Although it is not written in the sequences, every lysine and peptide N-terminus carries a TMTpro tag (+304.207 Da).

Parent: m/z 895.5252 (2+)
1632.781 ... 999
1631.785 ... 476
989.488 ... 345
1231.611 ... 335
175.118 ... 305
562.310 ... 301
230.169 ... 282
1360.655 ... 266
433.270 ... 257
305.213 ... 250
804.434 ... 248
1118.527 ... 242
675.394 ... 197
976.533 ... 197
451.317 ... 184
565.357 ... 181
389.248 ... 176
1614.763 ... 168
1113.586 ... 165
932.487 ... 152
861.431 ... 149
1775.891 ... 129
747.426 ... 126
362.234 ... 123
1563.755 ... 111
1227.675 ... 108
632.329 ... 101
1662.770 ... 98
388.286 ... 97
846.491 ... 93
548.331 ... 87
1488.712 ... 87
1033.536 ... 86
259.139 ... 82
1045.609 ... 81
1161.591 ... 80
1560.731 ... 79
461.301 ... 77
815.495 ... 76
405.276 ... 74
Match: GVSQAVEHINK
Certainty: 90%
Competing matches: none
PTMs: only the fixed ones
Cleavages seen: 8 of 10
Order not fixed by the main ion series: Q4-A5, H8-I9
Fragment matches: 305.213 -> whole tag; 362.234 -> b1; 451.317 -> y1; 461.301 -> b2; 548.331 -> b3; 565.357 -> y2; 747.426 -> b5; 815.495 -> y4; 846.491 -> b6

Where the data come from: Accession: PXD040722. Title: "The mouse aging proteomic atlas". This one is from Mus musculus. Tissue pulverised in liquid nitrogen; whole-tissue lysate in Laemmli buffer or low-soluble fraction after SDS/water washes; S-Trap trypsin digestion, TMT16plex labelling, high-pH RP fractionation; nano-LC C18 on Orbitrap Fusion Lumos, positive DDA. The sample: strain: C57BL/6J; genotype: wild type; mixed in run: ages 6, 15, 24 and 30 months. The peptides come from proteins digested with trypsin. Spectra were acquired on Orbitrap Fusion Lumos.